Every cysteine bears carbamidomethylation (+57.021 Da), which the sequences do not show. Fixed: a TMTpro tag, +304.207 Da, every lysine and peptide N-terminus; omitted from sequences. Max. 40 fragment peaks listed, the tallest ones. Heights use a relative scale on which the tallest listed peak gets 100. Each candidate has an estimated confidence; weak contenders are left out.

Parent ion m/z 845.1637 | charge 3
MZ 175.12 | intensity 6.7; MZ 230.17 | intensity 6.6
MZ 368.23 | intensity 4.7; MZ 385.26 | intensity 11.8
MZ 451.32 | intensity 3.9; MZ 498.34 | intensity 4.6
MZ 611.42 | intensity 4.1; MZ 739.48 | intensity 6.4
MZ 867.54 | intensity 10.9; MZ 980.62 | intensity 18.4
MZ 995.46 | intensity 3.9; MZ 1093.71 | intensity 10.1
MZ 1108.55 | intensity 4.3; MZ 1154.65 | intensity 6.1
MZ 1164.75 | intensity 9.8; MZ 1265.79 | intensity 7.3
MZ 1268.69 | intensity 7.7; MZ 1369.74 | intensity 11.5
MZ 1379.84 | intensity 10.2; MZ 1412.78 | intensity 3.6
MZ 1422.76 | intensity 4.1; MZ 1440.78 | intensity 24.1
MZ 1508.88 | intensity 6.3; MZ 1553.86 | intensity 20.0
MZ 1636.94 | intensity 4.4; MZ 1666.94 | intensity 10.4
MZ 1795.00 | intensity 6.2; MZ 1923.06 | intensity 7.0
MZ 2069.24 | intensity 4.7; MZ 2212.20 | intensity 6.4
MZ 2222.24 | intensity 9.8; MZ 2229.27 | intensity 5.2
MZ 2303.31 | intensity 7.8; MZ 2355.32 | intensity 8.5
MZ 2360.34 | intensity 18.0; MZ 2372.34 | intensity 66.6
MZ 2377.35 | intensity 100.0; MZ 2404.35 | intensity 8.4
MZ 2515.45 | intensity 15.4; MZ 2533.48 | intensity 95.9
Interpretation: CKQENTAILQQLLPLR, 0.99
Modified residues: only the fixed ones
Mass error: -0.6 ppm
Order not shown by the fragments: P14-L15
Peaks accounted for: 175.12 y1 | 368.23 y3-NH3 | 385.26 y3 | 498.34 y4 | 611.42 y5 | 739.48 y6 | 867.54 y7 | 980.62 y8 | 1093.71 y9 | 1154.65 b4 | 1164.75 y10 | 1265.79 y11 | 1268.69 b5 | 1369.74 b6 | 1379.84 y12 | 1412.78 a7 | 1422.76 b7-H2O | 1440.78 b7 | 1508.88 y13 | 1553.86 b8 | 1636.94 y14 | 1666.94 b9 | 1795.00 b10 | 1923.06 b11 | 2069.24 y15 | 2229.27 b14-NH3 | 2533.48 prec

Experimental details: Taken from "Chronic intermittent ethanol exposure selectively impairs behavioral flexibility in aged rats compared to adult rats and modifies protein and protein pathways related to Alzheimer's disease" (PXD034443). The sample was prepared from Rattus norvegicus. Conditions of this sample: material: hippocampus; time: young adult (8 weeks old at start); tmt mix: ethanol gavage and water gavage rats; fraction: 19. The proteins were cleaved with trypsin. Measured on Q Exactive HF.